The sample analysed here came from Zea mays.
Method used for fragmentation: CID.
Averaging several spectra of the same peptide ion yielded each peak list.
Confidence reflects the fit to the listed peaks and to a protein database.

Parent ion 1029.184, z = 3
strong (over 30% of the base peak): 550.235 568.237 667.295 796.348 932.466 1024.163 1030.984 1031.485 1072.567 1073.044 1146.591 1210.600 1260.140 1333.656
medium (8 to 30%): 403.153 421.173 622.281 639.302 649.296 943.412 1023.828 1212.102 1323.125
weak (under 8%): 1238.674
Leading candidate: EYGAFVEFNGGQQGLLHISELSHQPVTK (weak, 60%)
Ion assignments: y_11 1238.67; b_4 421.17; b_5 568.24; b_6 667.30; b_7 796.35; b_8 943.41; b_4-H2O 403.15; b_5-H2O 550.24; b_6-H2O 649.30; a_6 639.30